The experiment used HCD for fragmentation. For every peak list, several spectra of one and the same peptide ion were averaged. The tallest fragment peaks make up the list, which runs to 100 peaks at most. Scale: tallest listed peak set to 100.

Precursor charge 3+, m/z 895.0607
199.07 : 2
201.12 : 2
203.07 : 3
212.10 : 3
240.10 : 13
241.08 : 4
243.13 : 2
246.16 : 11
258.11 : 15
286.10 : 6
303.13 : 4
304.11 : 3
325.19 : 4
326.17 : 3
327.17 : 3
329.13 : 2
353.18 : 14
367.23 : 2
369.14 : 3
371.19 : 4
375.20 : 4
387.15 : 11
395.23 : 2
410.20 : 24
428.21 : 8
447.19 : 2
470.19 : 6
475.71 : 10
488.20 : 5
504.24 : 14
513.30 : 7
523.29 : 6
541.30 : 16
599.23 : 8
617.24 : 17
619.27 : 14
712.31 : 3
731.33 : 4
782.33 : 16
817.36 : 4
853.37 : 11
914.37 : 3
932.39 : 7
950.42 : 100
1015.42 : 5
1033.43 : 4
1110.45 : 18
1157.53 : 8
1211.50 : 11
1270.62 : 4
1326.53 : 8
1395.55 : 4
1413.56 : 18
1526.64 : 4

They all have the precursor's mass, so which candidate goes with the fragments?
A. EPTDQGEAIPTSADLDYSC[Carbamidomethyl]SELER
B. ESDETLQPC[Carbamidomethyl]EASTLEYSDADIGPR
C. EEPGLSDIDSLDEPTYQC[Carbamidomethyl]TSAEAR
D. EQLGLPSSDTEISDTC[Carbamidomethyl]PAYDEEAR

Option D: EQLGLPSSDTEISDTC[Carbamidomethyl]PAYDEEAR. How many b and y ions match? 0 for A, 1 for B, 2 for C and 19 for D.

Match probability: 0.99
Ions assigned:
y2	246.16
y3	375.20
y4	504.24
y5	619.27
y6	782.33
y7	853.37
y8	950.42
y8++	475.71
y9	1110.45
y10	1211.50
y11	1326.53
y12	1413.56
y13	1526.64
b2	258.11
b3	371.19
b4	428.21
b5	541.30
b11	1157.53
b12	1270.62
y12-H2O	1395.55
b2-H2O	240.10
b2-NH3	241.08
b3-H2O	353.18
b4-H2O	410.20
b5-H2O	523.29
a5	513.30
internal-IS	201.12
internal-SD	203.07
internal-EI	243.13
internal-SDT-H2O	286.10
internal-SDT	304.11
internal-C[Carbamidomethyl]PA	329.13
internal-PSSD	387.15
internal-PAYD	447.19
internal-PSSDT	488.20
internal-PSSDTE	617.24